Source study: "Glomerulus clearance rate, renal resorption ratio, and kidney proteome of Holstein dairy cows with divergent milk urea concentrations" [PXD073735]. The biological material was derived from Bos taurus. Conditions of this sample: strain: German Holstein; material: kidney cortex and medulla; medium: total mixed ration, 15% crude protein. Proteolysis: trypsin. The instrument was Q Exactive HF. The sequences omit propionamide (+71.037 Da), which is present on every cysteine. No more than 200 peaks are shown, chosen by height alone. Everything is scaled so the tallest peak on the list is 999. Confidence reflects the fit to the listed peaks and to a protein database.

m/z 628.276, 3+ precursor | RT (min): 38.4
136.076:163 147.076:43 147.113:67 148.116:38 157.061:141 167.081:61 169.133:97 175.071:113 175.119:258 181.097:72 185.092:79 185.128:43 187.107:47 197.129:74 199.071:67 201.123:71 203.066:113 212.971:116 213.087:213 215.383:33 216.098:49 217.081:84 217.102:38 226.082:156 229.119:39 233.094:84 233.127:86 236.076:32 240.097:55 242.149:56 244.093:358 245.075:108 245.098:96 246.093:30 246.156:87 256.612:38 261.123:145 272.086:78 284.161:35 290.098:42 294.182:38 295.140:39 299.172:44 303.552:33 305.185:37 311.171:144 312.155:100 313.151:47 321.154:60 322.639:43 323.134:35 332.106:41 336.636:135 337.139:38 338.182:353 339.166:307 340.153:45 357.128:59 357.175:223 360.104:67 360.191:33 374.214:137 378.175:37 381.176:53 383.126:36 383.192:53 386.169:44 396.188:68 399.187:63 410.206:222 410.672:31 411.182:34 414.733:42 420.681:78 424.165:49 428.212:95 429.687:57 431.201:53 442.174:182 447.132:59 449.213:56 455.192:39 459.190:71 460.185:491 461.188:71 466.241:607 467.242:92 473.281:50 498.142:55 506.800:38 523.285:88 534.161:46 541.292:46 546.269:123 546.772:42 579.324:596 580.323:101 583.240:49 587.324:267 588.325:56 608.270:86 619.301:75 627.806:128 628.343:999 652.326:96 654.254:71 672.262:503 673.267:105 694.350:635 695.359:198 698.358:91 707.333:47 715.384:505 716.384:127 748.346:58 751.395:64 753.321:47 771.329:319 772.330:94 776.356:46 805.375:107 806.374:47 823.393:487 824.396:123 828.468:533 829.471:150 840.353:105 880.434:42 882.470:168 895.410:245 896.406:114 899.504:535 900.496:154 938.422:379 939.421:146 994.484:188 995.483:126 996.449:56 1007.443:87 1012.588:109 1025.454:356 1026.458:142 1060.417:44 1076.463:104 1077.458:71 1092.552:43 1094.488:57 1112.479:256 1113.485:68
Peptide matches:
1. M(+15.99)PSQPDVSSDEDIQYR (high, 98%)
Calculated mass: 1881.8051 Da
Bond coverage: 12 of 15
Observed mass: 1881.806 Da
Order taken from the database: M1-S3, P5-D6
Interpreted peaks:
175.119  y1
338.182  y2
466.241  y3
579.324  y4
694.350  y5
823.393  y6
938.422  y7
1025.454  y8
1112.479  y9
776.356  y13(2+)
460.185  b4
672.262  b6
771.329  b7
1060.417  b10
321.154  y2-NH3
449.213  y3-NH3
339.166  y5-NH3(2+)
805.375  y6-H2O
1007.443  y8-H2O
1094.488  y9-H2O
181.097  b2-CH4SO
396.188  b4-CH4SO
442.174  b4-H2O
608.270  b6-CH4SO
654.254  b6-H2O
707.333  b7-CH4SO
753.321  b7-H2O
840.353  b8-H2O
147.076  internal SS-CO
157.061  internal SS-H2O
167.081  internal PS-H2O
175.071  internal SS
185.092  internal PS
187.107  internal VS
201.123  internal DI-CO
203.066  internal SD
213.087  internal PD
216.098  internal SQ
217.081  internal DE-CO
229.119  internal DI
242.149  internal IQ
245.075  internal DE
272.086  internal SSD-H2O
290.098  internal SSD
295.140  internal PSQ-H2O
312.155  internal PDV
313.151  internal PSQ
332.106  internal SDE
357.175  internal DIQ
360.104  internal DED
399.187  internal PDVS
410.206  internal PSQP
447.132  internal SDED
136.076  immonium Y
461.188  b4+i
467.242  y3+i
580.323  y4+i
673.267  b6+i
695.359  y5+i
772.330  b7+i
806.374  y6-H2O+i
824.396  y6+i
939.421  y7+i
1026.458  y8+i
1113.485  y9+i
Probable co-eluting peptide: EMNEVETQFK (2+), giving y1 147.113, y2 294.182, y4 523.285, y5 652.326, y6 751.395, y7 880.434, y8 994.484